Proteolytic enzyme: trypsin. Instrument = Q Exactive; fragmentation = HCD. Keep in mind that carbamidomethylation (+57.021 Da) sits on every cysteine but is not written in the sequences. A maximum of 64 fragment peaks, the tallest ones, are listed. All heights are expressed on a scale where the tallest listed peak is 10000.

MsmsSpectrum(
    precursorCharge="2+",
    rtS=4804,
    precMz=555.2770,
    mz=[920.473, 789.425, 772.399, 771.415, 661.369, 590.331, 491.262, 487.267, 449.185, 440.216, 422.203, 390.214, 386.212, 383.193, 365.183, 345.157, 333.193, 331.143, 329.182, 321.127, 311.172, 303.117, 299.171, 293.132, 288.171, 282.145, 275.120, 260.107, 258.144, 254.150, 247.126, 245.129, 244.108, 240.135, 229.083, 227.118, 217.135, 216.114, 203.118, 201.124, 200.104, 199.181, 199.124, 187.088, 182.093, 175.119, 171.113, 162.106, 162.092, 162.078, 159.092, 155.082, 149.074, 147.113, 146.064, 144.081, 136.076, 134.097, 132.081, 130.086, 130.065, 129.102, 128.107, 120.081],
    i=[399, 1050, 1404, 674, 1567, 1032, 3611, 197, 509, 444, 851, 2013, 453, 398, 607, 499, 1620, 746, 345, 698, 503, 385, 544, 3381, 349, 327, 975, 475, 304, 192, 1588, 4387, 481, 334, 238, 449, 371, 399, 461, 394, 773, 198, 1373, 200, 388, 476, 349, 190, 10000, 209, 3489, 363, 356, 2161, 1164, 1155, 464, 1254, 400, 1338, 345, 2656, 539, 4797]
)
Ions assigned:
ion	m/z
y1 +K	147.113
y2 +W	333.193
y3 +G	390.214
y4 +T	491.262
y5 +V	590.331
y6 +A	661.369
y7 +Q	789.425
y8 +M	920.473
b2 +(+42.01)-FM	321.127
b3 +Q	449.185
y1-H2O	129.102
y1-NH3	130.086
y7-H2O	771.415
y7-NH3	772.399
y7-H2O++	386.212
b2-H2O	303.117
a1	162.092
a2	293.132
internal AV	171.113
internal QA	200.104
internal VT	201.124
internal GW-CO	216.114
internal VTG-H2O	240.135
internal GW	244.108
internal VTG	258.144
internal MQ	260.107
internal QAV	299.171
internal AVTG	329.182
internal MQA	331.143
internal TGW	345.157
immonium F	120.081
immonium W	159.092
Call: (+42.01)-FMQAVTGWK
Estimated probability: 85%
Next best: another sequence or form (15%)
Chemical formula: C52H76N12O13S; Calculated mass: 1108.5376 Da; Precursor mass error: +1.7 ppm; Order not fixed by the main ion series: none